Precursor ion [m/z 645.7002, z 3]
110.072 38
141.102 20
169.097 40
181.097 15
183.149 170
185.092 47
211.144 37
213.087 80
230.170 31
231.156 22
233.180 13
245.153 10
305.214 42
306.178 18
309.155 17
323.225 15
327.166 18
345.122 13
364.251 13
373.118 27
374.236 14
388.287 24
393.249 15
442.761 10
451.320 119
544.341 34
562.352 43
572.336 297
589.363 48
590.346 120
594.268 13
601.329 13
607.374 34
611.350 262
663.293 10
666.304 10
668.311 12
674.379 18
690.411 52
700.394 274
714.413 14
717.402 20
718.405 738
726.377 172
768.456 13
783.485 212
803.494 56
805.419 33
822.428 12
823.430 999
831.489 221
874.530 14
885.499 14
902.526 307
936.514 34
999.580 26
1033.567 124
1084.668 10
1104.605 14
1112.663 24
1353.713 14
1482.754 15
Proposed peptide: [TMTpro]-SPTQIAPIPDC[Carbamidomethyl]K[TMTpro]
Confidence: 0.99
Chemical formula: C73[13C]14H145N17[15N]4O25S
Theoretical neutral mass: 1934.0792 Da
Precursor mass error: -0.2 ppm
Intensity explained: 86%
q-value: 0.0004
Protein: Sorbin and SH3 domain-containing protein 2 isoform X12 (SORBS2, A0A9F5MQC4)
Precursor neutral mass: 1934.079 Da
Fragment matches:
141.102,internal AP-CO
169.097,internal AP
183.149,internal PI-CO
185.092,internal PD-CO
211.144,internal PI
213.087,internal PD
305.214,whole tag
306.178,y2++
309.155,internal PTQ-H2O
327.166,internal PTQ
364.251,a1
373.118,internal PDC[Carbamidomethyl]
451.320,y1
562.352,a3
572.336,b3-H2O
590.346,b3
611.350,y2
690.411,a4
700.394,b4-H2O
718.405,b4
726.377,y3
803.494,a5
805.419,y4-H2O
823.430,y4
831.489,b5
874.530,a6
885.499,b6-NH3
902.526,b6
936.514,y5
999.580,b7
1033.567,y6
1084.668,a8
1104.605,y7
1112.663,b8

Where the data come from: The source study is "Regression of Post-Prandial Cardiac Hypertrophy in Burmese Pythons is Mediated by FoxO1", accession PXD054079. Taxonomy: Python bivittatus. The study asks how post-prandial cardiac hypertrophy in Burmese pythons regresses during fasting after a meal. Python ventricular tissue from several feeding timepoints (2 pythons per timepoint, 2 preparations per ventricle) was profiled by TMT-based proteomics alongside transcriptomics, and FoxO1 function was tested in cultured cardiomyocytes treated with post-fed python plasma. Recorded for this sample: material: heart ventricle tissue; mixed: pooled feeding timepoints (TMT multiplex). Proteolytic enzyme: trypsin. Recorded on Q Exactive HF-X. Peaks come from MaxQuant's processed lists, in which most multiply charged fragments are given as 1+.